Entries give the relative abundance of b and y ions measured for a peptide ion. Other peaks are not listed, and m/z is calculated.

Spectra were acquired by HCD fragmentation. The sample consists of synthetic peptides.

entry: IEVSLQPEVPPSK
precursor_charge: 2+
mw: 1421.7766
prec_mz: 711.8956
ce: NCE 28
peaks:
  147.113: 2  # y1
  243.134: 47  # b2
  331.198: 6  # y3
  342.202: 9  # b3
  377.211: 2  # y7^2
  428.250: 100  # y4
  527.319: 7  # y5
  542.318: 5  # b5
  590.832: 2  # y11^2
  656.361: 2  # y6
  670.377: 9  # b6
  753.414: 73  # y7
  881.473: 15  # y8
  896.472: 1  # b8
  994.557: 8  # y9
  995.541: 8  # b9
  1081.589: 24  # y10
  1180.657: 16  # y11
  1309.700: 2  # y12

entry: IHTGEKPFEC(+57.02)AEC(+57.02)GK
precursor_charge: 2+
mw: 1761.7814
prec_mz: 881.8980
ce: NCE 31
peaks:
  147.113: 4  # y1
  204.134: 15  # y2
  251.150: 100  # b2
  352.198: 27  # b3
  364.165: 46  # y3
  409.219: 4  # b4
  493.208: 11  # y4
  538.262: 19  # b5
  564.245: 8  # y5
  613.271: 5  # y10^2
  666.357: 23  # b6
  700.319: 4  # b12^2
  706.303: 2  # y12^2
  724.275: 17  # y6
  756.827: 35  # y13^2
  780.334: 5  # b13^2
  808.845: 6  # b14^2
  825.356: 57  # y14^2
  853.318: 11  # y7
  910.478: 4  # b8
  1000.386: 5  # y8
  1039.521: 7  # b9
  1097.439: 94  # y9
  1199.551: 2  # b10
  1225.534: 19  # y10
  1270.589: 6  # b11
  1354.577: 6  # y11
  1399.631: 14  # b12
  1411.598: 31  # y12
  1512.646: 53  # y13
  1559.662: 3  # b13
  1616.683: 2  # b14

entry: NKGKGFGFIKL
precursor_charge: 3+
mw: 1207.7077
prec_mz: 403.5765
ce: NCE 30
peaks:
  132.102: 91  # y1
  187.144: 2  # y3^2
  243.145: 18  # b2
  260.197: 100  # y2
  260.678: 7  # y4^2
  300.167: 10  # b3
  316.679: 4  # b6^2
  345.190: 3  # b7^2
  362.723: 3  # y6^2
  373.281: 26  # y3
  418.724: 12  # b8^2
  428.262: 9  # b4
  455.281: 6  # y8^2
  483.792: 43  # y9^2
  485.283: 7  # b5
  520.349: 10  # y4
  539.314: 13  # b10^2
  547.840: 27  # y10^2
  577.371: 34  # y5
  632.352: 7  # b6
  689.373: 9  # b7
  724.439: 6  # y6
  781.461: 23  # y7
  836.441: 45  # b8
  909.556: 6  # y8
  949.525: 19  # b9
  966.577: 3  # y9